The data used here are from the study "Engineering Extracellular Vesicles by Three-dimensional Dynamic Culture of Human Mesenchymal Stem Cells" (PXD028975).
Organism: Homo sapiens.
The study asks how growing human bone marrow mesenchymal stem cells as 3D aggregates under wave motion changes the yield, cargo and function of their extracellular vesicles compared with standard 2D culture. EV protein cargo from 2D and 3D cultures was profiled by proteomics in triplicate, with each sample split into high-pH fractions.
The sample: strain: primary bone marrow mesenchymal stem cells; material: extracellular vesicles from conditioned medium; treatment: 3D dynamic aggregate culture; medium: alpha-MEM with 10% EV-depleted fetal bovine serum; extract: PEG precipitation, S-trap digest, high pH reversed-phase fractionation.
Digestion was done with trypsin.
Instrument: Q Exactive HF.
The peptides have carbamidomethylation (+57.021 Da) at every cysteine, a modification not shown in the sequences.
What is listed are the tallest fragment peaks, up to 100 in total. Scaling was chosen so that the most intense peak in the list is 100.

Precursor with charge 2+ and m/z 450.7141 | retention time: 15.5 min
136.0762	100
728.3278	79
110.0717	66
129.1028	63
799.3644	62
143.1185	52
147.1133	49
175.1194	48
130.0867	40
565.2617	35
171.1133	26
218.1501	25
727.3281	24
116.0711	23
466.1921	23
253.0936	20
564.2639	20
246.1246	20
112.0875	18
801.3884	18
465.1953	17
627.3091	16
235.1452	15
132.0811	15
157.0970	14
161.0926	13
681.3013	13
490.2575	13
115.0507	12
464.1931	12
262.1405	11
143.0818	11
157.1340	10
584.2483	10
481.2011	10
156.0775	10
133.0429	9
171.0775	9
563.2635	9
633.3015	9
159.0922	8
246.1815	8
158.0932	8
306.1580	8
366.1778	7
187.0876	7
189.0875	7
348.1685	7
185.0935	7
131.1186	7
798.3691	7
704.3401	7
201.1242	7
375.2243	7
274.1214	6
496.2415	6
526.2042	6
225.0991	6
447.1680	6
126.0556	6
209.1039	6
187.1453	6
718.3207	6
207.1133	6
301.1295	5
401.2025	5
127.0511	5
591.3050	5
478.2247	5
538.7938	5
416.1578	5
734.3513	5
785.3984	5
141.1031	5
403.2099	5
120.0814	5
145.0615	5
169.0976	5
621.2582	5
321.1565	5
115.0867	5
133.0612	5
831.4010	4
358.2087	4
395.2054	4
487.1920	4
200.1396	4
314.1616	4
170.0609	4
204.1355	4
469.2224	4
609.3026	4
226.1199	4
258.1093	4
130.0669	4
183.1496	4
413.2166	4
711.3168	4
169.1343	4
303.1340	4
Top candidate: SWHDIDK
Estimated confidence: secure
Mods: none
Calculated mass: 899.4137 Da
Precursor error: -0.1 ppm
Explained intensity: 23%
Backbone bonds with an ion: 5 of 6
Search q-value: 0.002
Precursor neutral mass: 899.414 Da
Peak identities:
ion	m/z
y1	147.1133
y2	262.1405
y3	375.2243
y4	490.2575
y5	627.3091
y5²⁺	314.1616
b2	274.1214
b4	526.2042
y1-H2O	129.1028
y1-NH3	130.0867
y5-H2O	609.3026
a2	246.1246
imm H	110.0717
imm W	159.0922